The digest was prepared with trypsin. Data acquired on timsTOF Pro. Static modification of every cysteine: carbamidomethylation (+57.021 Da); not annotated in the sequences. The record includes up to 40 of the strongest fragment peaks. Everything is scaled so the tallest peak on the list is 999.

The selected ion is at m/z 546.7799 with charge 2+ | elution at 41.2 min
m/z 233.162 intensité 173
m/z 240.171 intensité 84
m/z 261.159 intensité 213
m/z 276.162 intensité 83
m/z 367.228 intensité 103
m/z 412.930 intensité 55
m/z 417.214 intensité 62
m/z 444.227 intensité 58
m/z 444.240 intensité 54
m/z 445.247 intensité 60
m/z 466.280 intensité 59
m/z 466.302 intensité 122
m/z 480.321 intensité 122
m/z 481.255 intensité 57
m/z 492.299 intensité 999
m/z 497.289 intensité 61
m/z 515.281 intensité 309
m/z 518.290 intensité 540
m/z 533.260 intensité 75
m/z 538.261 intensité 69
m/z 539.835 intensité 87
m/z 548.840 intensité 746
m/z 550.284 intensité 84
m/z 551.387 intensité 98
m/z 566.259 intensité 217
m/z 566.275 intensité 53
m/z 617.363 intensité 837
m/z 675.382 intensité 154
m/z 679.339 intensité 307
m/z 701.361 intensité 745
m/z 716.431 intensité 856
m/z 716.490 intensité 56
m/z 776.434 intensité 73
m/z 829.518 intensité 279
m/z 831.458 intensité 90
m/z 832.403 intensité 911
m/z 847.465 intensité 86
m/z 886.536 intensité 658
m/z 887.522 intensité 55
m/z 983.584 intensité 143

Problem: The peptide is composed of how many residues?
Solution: Residue count: 9.

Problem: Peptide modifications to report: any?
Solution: Negative.

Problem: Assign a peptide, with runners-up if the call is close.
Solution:
1) FLMWAAEPK, very high, 99%

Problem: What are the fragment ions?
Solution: 832.403 (y7), 701.361 (y6), 515.281 (y5), 261.159 (b2), 233.162 (a2), 538.261 (prec-NH3^2+), 444.240 (y4)

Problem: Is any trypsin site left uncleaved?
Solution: No, none.

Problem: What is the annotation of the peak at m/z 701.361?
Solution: The signal at m/z 701.361 corresponds to y6, namely the last 6 residues (WAAEPK), charge 1+.

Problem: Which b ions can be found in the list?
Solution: b2.

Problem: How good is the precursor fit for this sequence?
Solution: The calculated m/z is 546.7810, so the error is -2.0 ppm.